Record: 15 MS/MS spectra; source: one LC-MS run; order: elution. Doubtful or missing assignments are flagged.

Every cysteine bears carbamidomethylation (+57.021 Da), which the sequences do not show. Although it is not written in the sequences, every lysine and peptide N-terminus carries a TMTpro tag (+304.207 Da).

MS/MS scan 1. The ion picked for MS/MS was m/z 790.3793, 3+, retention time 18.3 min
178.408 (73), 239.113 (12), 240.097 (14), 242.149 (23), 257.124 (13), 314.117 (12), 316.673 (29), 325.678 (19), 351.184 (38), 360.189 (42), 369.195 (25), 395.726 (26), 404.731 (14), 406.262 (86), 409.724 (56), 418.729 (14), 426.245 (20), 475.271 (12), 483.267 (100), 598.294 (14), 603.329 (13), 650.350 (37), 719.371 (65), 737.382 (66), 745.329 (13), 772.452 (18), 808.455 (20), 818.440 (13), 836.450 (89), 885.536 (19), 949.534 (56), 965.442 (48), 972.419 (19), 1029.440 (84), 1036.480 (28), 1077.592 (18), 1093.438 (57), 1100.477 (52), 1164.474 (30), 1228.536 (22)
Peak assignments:
242.149	internal-LQ
257.124	internal-QQ
406.262	b1
426.245	y4
483.267	y5
598.294	y6
650.350	b3
719.371	b4-H2O
737.382	b4
772.452	b5-CH4SO
808.455	a5
818.440	b5-H2O
836.450	b5
885.536	b6-CH4SO
949.534	b6
1077.592	b7
1093.438	y11
1164.474	y12
First choice: TPM[Oxidation]SVLQQAGGSM[Dioxidation]MDGPGPR
Conf.: low
Other possibilities: TPM[Oxidation]SVLQQAGGSMM[Dioxidation]DGPGPR [low]
Same sequence; the site is what is uncertain.
From protein: Serine/arginine repetitive matrix protein 2 (SRRM2, Q9UQ35)

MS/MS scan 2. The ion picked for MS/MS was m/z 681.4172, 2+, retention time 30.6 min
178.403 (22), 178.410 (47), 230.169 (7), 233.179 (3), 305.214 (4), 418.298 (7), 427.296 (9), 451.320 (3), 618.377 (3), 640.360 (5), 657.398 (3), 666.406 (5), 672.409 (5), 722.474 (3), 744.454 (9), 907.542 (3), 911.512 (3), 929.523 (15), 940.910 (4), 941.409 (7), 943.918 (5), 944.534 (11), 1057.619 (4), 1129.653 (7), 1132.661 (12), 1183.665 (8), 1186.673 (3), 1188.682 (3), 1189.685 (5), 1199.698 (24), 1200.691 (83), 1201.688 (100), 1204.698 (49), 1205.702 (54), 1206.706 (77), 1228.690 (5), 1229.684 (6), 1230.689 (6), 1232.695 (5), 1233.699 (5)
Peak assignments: none
First choice: not identified

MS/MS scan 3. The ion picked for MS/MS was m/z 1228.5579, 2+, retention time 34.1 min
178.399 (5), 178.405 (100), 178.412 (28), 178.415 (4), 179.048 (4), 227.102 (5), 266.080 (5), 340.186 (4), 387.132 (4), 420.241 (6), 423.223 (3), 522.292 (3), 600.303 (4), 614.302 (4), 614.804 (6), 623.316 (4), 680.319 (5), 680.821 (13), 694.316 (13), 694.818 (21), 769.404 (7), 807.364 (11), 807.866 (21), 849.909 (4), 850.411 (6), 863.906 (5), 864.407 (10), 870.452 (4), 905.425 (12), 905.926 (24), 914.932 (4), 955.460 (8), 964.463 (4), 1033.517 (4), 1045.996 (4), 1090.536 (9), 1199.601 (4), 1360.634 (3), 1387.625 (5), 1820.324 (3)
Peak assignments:
179.048	y1
266.080	y2
340.186	internal-PEI
387.132	internal-CPE
420.241	b1
694.316	b9²⁺
694.818	b9²⁺+i
769.404	b4
807.364	b11²⁺
863.906	b12²⁺
864.407	b12²⁺+i
870.452	b5
905.425	b13-H2O²⁺
905.926	b13-H2O²⁺+i
1033.517	b6
1090.536	b7
1387.625	b9
First choice: DYSVTYGHCPEITVYTSC
Conf.: very high
Modifications: only the fixed ones | Theoretical neutral mass: 2455.0997 Da | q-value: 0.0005 | From protein: Carboxypeptidase D (CPD, O75976) | Specificity: one end was not made by the enzyme | Residues the ladder does not order: Y2-V4, H8-C9, P10-E11, T13-T16

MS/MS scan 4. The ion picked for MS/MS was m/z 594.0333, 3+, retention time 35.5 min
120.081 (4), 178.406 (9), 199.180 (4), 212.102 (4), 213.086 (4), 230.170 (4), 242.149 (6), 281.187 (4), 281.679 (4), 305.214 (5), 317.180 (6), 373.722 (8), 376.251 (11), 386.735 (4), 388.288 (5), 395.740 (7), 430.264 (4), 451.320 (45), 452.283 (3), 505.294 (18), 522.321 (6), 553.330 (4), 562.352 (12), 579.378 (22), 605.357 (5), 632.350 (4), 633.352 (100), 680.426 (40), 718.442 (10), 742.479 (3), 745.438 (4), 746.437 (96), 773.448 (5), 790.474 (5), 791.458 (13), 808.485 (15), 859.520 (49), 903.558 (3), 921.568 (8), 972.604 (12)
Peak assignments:
242.149	internal-QI
281.679	y2-NH3²⁺
305.214	cleaved tag
376.251	b1
395.740	y4-H2O²⁺
451.320	y1
452.283	y5-H2O²⁺
505.294	b2
562.352	y2-NH3
579.378	y2
605.357	a3
633.352	b3
680.426	y3
718.442	a4
746.437	b4
790.474	y4-H2O
791.458	y4-NH3
808.485	y4
859.520	b5
903.558	y5-H2O
921.568	y5
972.604	b6
First choice: AEQILLQTQK
Conf.: very high
Modifications: only the fixed ones | Theoretical neutral mass: 1779.0751 Da | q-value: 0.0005 | From protein: Isoform 6 of Zinc finger protein 638 (ZNF638, Q14966-6) | Residues the ladder does not order: none

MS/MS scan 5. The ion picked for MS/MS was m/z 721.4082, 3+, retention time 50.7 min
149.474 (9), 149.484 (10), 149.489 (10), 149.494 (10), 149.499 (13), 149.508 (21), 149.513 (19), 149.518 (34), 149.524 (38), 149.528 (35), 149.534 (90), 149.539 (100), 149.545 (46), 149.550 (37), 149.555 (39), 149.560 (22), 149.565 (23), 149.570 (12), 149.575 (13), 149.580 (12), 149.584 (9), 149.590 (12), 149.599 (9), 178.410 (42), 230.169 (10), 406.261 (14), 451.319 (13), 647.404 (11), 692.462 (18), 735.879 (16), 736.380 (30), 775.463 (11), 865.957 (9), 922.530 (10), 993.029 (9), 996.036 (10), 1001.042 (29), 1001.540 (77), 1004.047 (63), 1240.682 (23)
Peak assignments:
406.261	b1
451.319	y1
647.404	b3
692.462	y3
775.463	b4
922.530	b5
1240.682	y9
First choice: TLQQFPGGSIDLQK + a sodium ion in place of a proton (+21.982 Da) (site open)
Conf.: low

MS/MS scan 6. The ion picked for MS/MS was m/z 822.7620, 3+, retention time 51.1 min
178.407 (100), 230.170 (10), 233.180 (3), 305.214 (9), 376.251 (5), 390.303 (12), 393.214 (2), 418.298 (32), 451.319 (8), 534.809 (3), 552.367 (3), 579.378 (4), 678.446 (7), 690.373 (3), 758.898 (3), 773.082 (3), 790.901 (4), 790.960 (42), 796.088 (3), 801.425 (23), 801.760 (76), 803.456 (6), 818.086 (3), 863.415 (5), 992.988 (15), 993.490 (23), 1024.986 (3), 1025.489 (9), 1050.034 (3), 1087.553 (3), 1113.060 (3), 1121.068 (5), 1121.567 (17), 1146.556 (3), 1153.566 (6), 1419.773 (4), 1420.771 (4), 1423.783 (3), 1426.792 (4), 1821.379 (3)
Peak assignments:
305.214	cleaved tag
390.303	a1
418.298	b1
451.319	y1
579.378	y2
678.446	y3
801.425	precursor-CH4SO³⁺
992.988	y14-CH4SO²⁺
993.490	y14-CH4SO²⁺+i
1024.986	y14²⁺
First choice: LPLM[Oxidation]ECVQMTQDVQK with a sodium ion in place of a proton (+21.982 Da) (unlocalised)
Conf.: very low
Other possibilities: LPLMECVQM[Oxidation]TQDVQK plus a sodium ion in place of a proton (+21.982 Da), site not determined [very low]
Same sequence; the site is what is uncertain.

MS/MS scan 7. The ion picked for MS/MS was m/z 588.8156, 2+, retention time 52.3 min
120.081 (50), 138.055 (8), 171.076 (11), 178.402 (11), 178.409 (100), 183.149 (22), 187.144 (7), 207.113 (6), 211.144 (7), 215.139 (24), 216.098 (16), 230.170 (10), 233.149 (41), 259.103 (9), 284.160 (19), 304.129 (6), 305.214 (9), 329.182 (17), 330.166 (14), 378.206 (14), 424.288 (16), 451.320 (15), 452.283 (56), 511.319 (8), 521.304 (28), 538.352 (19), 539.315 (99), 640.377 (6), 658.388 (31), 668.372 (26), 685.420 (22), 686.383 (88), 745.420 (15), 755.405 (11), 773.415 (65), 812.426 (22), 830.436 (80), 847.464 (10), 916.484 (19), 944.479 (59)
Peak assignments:
120.081	immonium F
215.139	y2-H2O
216.098	internal-NT
233.149	y2
259.103	internal-SGN
305.214	cleaved tag
329.182	y3-H2O
330.166	y3-NH3
424.288	a1
452.283	b1
511.319	a2
521.304	b2-H2O
539.315	b2
658.388	a3
668.372	b3-H2O
686.383	b3
745.420	a4
755.405	b4-H2O
773.415	b4
812.426	b5-H2O
830.436	b5
916.484	a6
944.479	b6
First choice: FSFSGNTL
Conf.: very high
Modifications: only the fixed ones | Theoretical neutral mass: 1175.6147 Da | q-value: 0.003 | From protein: Neutral alpha-glucosidase AB (GANAB, Q14697) | Specificity: one end was not made by the enzyme | Residues the ladder does not order: T7-L8

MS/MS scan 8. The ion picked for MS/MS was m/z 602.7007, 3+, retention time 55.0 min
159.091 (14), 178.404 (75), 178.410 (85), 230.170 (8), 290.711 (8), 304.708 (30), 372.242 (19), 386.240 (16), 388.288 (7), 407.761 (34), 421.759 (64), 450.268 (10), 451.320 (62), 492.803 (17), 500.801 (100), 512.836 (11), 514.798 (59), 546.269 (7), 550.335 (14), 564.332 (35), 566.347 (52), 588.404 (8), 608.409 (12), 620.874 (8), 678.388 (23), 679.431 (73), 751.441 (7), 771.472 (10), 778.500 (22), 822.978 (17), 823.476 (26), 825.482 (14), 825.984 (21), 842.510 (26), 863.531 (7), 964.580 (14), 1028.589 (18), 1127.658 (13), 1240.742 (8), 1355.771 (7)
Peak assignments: none
First choice: no reliable match

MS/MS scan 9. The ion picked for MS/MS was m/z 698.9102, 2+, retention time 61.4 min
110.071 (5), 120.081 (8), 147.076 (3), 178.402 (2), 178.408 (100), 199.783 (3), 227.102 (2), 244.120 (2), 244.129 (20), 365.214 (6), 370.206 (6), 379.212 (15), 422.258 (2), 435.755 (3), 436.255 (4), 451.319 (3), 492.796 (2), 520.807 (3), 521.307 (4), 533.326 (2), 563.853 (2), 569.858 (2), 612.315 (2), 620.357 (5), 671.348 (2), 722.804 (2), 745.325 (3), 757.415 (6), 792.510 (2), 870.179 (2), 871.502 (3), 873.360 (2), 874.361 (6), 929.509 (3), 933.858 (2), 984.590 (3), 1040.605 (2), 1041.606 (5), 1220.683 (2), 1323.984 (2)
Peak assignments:
110.071	immonium H
147.076	y1
227.102	y2-NH3
244.129	y2
435.755	b5²⁺
520.807	b7²⁺
521.307	b7²⁺+i
533.326	b2
620.357	b3
757.415	b4
1040.605	b7
First choice: DLSHILGIPQ
Conf.: very high
Modifications: only the fixed ones | Theoretical neutral mass: 1395.8047 Da | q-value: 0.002 | From protein: E3 ubiquitin-protein ligase RNF213 (RNF213, Q63HN8) | Specificity: one end was not made by the enzyme | Residues the ladder does not order: D1-L2, L6-G7

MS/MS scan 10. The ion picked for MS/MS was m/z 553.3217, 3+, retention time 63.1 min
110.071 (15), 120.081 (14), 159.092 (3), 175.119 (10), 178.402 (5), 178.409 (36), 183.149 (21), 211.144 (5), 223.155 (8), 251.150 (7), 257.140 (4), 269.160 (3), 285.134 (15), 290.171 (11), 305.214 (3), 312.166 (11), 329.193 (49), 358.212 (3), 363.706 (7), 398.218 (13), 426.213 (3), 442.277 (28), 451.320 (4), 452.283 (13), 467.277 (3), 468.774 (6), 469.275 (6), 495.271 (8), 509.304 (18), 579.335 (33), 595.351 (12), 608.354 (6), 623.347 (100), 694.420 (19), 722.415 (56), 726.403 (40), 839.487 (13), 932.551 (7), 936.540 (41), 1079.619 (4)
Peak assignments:
110.071	immonium H
120.081	immonium F
175.119	y1
183.149	internal-PI-CO
211.144	internal-PI
223.155	internal-HI-CO
251.150	internal-HI
257.140	internal-FH-CO
285.134	internal-FH
290.171	y5²⁺
305.214	cleaved tag
312.166	y3-NH3
329.193	y3
358.212	internal-PIF
363.706	y6²⁺
398.218	internal-IFH
442.277	y4
452.283	b1
468.774	y8²⁺
469.275	y8²⁺+i
495.271	internal-PIFH
509.304	b2
579.335	y5
595.351	a3
608.354	internal-PIFHI
623.347	b3
694.420	a4
722.415	b4
726.403	y6
839.487	y7
932.551	b6
936.540	y8
1079.619	b7
First choice: FGNVPIFHIPGR
Conf.: very high
Modifications: only the fixed ones | Theoretical neutral mass: 1656.9425 Da | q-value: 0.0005 | From protein: Pre-mRNA-splicing factor ATP-dependent RNA helicase PRP16 (DHX38, Q92620) | Specificity: one end was not made by the enzyme | Residues the ladder does not order: P10-G11

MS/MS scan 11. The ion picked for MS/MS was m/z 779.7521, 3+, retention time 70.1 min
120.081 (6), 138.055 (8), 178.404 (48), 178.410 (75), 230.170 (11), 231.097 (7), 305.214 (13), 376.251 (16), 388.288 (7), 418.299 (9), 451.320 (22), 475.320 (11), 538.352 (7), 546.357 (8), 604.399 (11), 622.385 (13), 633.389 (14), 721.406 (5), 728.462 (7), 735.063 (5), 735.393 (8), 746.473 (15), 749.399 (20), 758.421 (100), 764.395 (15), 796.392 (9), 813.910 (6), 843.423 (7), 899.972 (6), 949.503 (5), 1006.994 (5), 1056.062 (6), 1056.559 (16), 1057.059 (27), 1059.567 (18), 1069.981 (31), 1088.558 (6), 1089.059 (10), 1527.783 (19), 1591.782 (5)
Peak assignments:
120.081	immonium F
305.214	cleaved tag
376.251	b1
451.320	y1
475.320	b2
546.357	b3
633.389	b4
728.462	b5-H2O
746.473	b5
758.421	precursor-CH4SO³⁺
764.395	y10-CH4SO²⁺
796.392	y10²⁺
1527.783	y10-CH4SO
1591.782	y10
First choice: AVASLPPEQMFELM[Oxidation]K with a sodium ion in place of a proton (+21.982 Da); the site is not settled
Conf.: very low

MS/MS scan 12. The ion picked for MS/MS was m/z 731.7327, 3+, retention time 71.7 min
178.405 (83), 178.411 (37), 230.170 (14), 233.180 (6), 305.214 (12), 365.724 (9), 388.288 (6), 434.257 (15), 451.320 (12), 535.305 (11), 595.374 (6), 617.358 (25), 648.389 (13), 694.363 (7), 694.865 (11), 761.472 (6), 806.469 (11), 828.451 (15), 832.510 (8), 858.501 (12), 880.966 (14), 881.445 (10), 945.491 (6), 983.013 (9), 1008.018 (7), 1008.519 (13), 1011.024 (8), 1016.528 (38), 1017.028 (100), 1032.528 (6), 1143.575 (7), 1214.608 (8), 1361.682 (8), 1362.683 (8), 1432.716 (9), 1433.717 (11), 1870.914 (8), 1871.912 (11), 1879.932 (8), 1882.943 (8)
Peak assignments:
305.214	cleaved tag
434.257	b1
451.320	y1
535.305	b2
595.374	y3
648.389	b3
761.472	b4
806.469	y5
832.510	b5
1143.575	y7
1214.608	y8
1361.682	y9
1362.683	y9+i
1432.716	y10
1433.717	y10+i
First choice: ETIIAFAWEPNGSK with a sodium ion in place of a proton (+21.982 Da) (unlocalised)
Conf.: high
From protein: Eukaryotic translation initiation factor 3 subunit B (EIF3B, P55884)

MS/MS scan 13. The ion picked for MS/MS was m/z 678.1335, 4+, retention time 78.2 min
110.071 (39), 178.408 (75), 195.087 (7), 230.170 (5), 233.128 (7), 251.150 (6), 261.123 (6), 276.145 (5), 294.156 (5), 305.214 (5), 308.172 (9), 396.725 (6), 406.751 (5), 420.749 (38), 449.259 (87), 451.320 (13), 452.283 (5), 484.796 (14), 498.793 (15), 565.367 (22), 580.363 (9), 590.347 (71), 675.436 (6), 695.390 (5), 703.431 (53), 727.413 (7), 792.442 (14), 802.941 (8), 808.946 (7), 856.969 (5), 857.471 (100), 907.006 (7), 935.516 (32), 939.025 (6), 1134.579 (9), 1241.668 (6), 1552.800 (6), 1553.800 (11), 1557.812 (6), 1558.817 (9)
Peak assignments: none
First choice: no reliable match

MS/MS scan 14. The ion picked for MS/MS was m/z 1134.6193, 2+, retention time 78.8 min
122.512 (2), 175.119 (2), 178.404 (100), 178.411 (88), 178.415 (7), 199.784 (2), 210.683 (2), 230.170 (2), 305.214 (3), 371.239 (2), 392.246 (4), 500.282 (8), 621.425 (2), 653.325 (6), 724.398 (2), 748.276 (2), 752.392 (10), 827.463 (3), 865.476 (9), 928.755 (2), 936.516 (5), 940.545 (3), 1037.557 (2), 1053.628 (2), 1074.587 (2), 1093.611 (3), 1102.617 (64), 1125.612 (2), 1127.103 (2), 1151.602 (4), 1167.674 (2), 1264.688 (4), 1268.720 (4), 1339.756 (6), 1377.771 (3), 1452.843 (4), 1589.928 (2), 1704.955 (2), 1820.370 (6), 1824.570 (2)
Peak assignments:
175.119	y1
305.214	cleaved tag
371.239	y3-CH4SO
392.246	b1
500.282	y4-CH4SO
653.325	b3
724.398	a4
752.392	b4
827.463	y7-CH4SO
865.476	b5
936.516	b6
940.545	y8-CH4SO
1037.557	b7
1053.628	y9-CH4SO
1102.617	precursor-CH4SO²⁺
1125.612	precursor-H2O²⁺
1151.602	b8
1167.674	y10-CH4SO
1264.688	b9
1268.720	y11-CH4SO
1339.756	y12-CH4SO
1377.771	b10
1452.843	y13-CH4SO
1589.928	b12
1704.955	b13
First choice: SCTVIATNILLVDEIM[Oxidation]R
Conf.: high
Modifications: oxidation on M16 | Theoretical neutral mass: 2267.2190 Da | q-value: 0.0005 | Specificity: one end was not made by the enzyme | Residues the ladder does not order: C2-T3, L11-V12, E14-M16

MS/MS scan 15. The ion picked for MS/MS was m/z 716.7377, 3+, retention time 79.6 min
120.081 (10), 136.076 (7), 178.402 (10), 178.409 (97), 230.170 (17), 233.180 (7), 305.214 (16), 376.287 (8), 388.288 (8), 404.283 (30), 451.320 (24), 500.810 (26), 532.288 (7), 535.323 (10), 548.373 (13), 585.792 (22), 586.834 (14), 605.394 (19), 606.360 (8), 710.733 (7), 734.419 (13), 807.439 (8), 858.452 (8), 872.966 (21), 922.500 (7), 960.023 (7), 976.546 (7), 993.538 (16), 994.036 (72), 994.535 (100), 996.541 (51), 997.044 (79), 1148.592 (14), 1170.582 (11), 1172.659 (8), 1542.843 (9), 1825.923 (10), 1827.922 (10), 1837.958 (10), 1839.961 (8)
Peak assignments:
120.081	immonium F
305.214	cleaved tag
376.287	a1
404.283	b1
451.320	y1
535.323	b2
548.373	y2
586.834	y8²⁺
605.394	y3
606.360	b3
710.733	precursor-H2O³⁺
734.419	b5
807.439	y13²⁺
872.966	y14²⁺
976.546	b7
1170.582	b9
1172.659	y8
1542.843	y12
First choice: VMAGALEGDIFIGPK with a sodium ion in place of a proton (+21.982 Da); the site is not settled
Conf.: moderate
Other possibilities: VMAGALEGDLFIGPK plus a sodium ion in place of a proton (+21.982 Da), site not determined [very low]
The sequence fits with Ile and with Leu.

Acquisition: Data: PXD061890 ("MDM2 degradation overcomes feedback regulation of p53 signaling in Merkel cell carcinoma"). Species of origin: Homo sapiens. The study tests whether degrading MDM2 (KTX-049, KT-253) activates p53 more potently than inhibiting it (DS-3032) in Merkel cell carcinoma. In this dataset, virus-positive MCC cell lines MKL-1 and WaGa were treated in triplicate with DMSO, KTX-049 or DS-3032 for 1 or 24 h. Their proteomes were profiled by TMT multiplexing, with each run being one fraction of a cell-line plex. The protease here was trypsin. Recorded with HCD fragmentation (instrument: Orbitrap Fusion Lumos).